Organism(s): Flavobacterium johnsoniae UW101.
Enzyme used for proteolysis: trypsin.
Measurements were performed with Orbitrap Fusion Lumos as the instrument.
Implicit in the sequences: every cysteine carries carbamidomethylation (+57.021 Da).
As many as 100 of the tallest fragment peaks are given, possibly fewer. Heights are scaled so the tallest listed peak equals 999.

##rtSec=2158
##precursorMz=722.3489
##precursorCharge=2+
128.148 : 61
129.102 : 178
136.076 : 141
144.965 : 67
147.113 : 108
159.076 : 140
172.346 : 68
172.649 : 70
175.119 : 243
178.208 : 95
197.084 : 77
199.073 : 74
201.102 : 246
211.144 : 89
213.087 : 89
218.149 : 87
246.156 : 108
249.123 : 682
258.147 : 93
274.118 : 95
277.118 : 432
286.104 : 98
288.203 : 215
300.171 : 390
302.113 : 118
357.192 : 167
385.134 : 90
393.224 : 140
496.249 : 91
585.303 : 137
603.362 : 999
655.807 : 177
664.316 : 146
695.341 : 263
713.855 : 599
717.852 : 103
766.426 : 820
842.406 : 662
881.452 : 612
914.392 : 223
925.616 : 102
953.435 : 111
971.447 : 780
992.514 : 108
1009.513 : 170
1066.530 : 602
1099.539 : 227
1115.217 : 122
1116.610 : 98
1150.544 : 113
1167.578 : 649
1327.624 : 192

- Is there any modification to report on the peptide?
  No, none to report.

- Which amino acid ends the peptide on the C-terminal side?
  Arginine [R].

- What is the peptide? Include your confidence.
  FETGQDYPIFAR (0.99)

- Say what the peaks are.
  175.119 (y1), 246.156 (y2), 393.224 (y3), 603.362 (y5), 766.426 (y6), 881.452 (y7), 1009.513 (y8), 1066.530 (y9), 1167.578 (y10), 277.118 (b2), 496.249 (y8-H2O++), 1150.544 (y10-NH3), 249.123 (a2), 159.076 (int TG), 211.144 (int PI), 136.076 (imm(Y))

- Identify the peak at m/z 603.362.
  m/z 603.362 = y5; the last 5 residues (PIFAR), charge 1+.